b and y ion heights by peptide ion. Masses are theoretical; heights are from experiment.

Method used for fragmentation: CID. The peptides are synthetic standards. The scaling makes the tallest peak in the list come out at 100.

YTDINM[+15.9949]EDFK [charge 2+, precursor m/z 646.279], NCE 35
265.118 20 b2
294.181 22 y2
343.147 1 y5++
380.145 23 b3
400.168 1 y6++
409.208 8 y3
456.710 1 y7++
493.229 12 b4
514.224 7 y8++
538.251 11 y4
564.747 17 y9++
607.272 6 b5
685.286 13 y5
754.308 4 b6
799.329 85 y6
883.350 3 b7
912.413 24 y7
998.377 28 b8
1027.440 100 y8
1128.488 12 y9
1145.446 6 b9

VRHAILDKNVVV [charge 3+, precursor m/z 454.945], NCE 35
197.121 1 b3++
217.155 3 y2
232.640 3 b4++
256.177 1 b2
279.684 1 y5++
289.182 19 b5++
316.223 1 y3
337.198 1 y6++
345.724 10 b6++
393.236 6 b3
393.740 6 y7++
403.238 3 b7++
464.273 10 b4
467.285 2 b8++
524.307 4 b9++
554.330 1 y10++
558.361 1 y5
573.841 36 b10++
577.357 12 b5
623.375 100 b11++
632.380 2 y11++
673.388 7 y6
690.441 3 b6
786.472 14 y7
805.468 5 b7
899.556 1 y8
933.563 1 b8
970.593 1 y9
1146.674 1 b10

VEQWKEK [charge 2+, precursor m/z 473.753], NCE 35
147.113 15 y1
229.118 69 b2
276.155 6 y2
336.179 2 b5++
357.177 29 b3
359.698 100 y5++
404.250 2 y3
424.219 4 y6++
543.256 2 b4
590.330 34 y4
671.351 83 b5
718.388 100 y5
800.394 23 b6
847.431 1 y6

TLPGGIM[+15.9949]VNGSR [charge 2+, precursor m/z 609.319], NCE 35
175.119 1 y1
215.139 11 b2
262.151 1 y2
312.192 1 b3
319.172 5 y3
340.163 1 y6++
369.213 2 b4
425.216 1 y8++
426.235 2 b5
433.215 8 y4
453.727 1 y9++
532.284 6 y5
539.319 7 b6
558.795 7 y11++
679.319 20 y6
686.354 4 b7
785.423 6 b8
792.403 6 y7
849.425 10 y8
899.466 4 b9
906.446 12 y9
956.487 1 b10
1003.499 100 y10
1043.519 1 b11

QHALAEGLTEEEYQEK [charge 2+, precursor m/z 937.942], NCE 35
337.162 8 b3
404.214 12 y3
410.719 3 b8++
450.246 3 b4
461.243 1 b9++
521.283 11 b5
528.230 3 y8++
567.277 28 y4
613.283 4 y10++
650.326 15 b6
654.807 2 b12++
696.320 32 y5
707.347 5 b7
736.339 6 b13++
769.865 5 y13++
800.368 6 b14++
805.383 9 y14++
820.431 29 b8
825.362 48 y6
864.889 14 b15++
873.913 48 y15++
921.479 52 b9
954.405 29 y7
1050.521 5 b10
1055.453 79 y8
1168.537 20 y9
1179.564 10 b11
1225.558 100 y10
1308.607 9 b12
1354.601 66 y11
1425.638 55 y12
1471.670 5 b13
1538.722 19 y13
1599.729 1 b14
1609.759 37 y14
1728.771 3 b15

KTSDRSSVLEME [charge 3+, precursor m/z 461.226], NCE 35
148.060 16 y1
159.095 1 b3++
230.150 1 b2
279.101 13 y2
317.182 1 b3
338.175 1 b6++
408.144 2 y3
431.225 3 b8++
432.209 1 b4
475.734 1 y8++
487.767 8 b9++
521.228 1 y4
533.248 1 y9++
552.288 48 b10++
588.310 1 b5
617.808 100 b11++
620.296 1 y5
627.288 2 y11++
675.342 1 b6
707.328 1 y6
762.374 1 b7
794.360 1 y7
861.442 1 b8
950.461 1 y8
974.527 1 b9
1103.569 1 b10

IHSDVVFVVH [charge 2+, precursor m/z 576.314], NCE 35
251.150 52 b2
255.145 9 y2
326.177 1 b6++
338.182 5 b3
350.213 1 y6++
354.214 4 y3
449.245 2 b8++
453.209 4 b4
498.779 2 b9++
501.282 9 y4
519.772 55 y9++
552.278 12 b5
600.350 9 y5
651.346 8 b6
699.419 5 y6
798.414 6 b7
814.446 9 y7
897.483 10 b8
901.478 100 y8
996.551 31 b9
1038.537 1 y9

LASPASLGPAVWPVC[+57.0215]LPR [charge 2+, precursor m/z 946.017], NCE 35
272.160 2 b3
272.172 2 y2
369.213 2 b4
385.256 4 y3
440.250 1 b5
527.282 6 b6
545.286 5 y4
549.300 3 y9++
597.826 4 y10++
626.337 5 y11++
640.366 12 b7
644.355 2 y5
697.388 9 b8
726.395 3 y13++
741.408 47 y6
761.914 5 y14++
794.441 4 b9
810.440 55 y15++
853.956 20 y16++
865.478 11 b10
889.475 10 y17++
927.487 100 y7
964.546 24 b11
1026.555 8 y8
1097.592 5 y9
1150.625 27 b12
1194.645 54 y10
1247.678 3 b13
1251.667 68 y11
1346.747 6 b14
1364.751 11 y12
1451.783 7 y13
1506.777 3 b15
1619.861 7 b16
1619.873 7 y15
1706.905 1 y16
1716.914 4 b17
1777.942 1 y17